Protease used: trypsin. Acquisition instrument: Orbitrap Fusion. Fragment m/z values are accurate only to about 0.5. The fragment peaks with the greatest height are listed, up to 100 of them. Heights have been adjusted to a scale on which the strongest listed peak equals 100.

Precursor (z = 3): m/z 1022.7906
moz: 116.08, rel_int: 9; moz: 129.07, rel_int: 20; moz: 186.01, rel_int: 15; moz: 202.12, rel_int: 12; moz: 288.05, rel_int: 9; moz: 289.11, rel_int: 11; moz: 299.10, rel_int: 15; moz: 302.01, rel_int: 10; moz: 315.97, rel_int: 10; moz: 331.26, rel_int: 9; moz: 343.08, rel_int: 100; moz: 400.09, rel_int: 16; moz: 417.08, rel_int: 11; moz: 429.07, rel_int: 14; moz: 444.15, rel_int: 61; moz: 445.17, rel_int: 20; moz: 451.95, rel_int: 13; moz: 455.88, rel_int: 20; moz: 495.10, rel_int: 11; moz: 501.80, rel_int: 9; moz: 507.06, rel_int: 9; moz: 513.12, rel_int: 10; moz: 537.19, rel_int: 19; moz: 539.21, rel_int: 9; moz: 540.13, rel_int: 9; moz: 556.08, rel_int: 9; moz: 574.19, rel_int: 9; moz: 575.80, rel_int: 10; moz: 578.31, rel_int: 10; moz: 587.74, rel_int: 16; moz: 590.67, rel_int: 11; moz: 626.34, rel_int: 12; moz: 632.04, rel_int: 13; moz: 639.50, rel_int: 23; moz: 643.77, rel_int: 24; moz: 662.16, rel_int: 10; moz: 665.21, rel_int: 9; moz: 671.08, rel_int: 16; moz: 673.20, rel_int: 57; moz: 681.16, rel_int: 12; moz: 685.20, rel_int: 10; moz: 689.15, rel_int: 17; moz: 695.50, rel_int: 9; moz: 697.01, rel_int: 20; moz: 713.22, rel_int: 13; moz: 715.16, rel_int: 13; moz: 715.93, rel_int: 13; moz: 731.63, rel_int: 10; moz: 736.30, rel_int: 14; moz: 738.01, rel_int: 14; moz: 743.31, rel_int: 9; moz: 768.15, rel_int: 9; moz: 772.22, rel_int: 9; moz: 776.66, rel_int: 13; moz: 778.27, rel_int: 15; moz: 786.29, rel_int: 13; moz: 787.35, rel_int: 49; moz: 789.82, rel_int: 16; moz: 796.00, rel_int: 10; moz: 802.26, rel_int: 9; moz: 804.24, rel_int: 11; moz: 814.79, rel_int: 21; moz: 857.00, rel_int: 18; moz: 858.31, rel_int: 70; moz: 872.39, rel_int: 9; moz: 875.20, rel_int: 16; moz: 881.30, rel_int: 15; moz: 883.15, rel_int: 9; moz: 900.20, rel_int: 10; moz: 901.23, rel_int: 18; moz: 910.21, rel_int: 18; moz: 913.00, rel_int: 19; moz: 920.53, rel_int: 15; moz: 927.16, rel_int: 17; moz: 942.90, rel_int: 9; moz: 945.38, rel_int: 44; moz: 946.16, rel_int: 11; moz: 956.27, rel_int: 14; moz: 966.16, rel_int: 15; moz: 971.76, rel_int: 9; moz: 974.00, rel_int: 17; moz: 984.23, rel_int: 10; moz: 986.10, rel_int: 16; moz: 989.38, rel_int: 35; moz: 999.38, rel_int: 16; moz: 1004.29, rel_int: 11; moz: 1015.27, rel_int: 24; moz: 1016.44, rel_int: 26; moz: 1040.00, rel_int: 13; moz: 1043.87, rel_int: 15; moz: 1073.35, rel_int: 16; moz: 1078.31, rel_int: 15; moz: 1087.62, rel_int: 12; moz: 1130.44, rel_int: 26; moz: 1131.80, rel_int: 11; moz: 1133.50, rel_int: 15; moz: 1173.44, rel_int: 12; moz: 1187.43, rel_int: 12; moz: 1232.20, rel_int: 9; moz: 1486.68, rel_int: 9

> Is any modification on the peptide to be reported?
No modifications to list.

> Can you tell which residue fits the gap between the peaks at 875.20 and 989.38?
Measured gap 114.18 versus residue mass 114.04: a match to asparagine (N).

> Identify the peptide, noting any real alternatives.
TEADNTTAANSGGGGVGSGTSSGGGASANGTATPAR
Estimated confidence: confident
Other possibilities: none

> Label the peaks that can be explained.
y3 = 343.08; y9 = 858.31; y4 = 444.15; y7 = 673.20; y8 = 787.35; y10 = 945.38; b10 = 989.38; y11 = 1016.44; y13 = 1130.44; y4 M+1 = 445.17; y12++ = 537.19; y11-NH3 = 999.38; b9 = 875.20; y12 = 1073.35; b7-H2O = 715.16; y14 = 1187.43; b4 = 417.08; b8 = 804.24; b5-H2O = 513.12; b3 = 302.01

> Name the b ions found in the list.
b3, b4, b8, b9 and b10.

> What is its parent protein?
Lysine-specific demethylase 5 (Kdm5, Q9VMJ7, Drosophila melanogaster), residues 5 to 40.

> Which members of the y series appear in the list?
y3, y4, y7, y8, y9, y10, y11, y12, y13 and y14.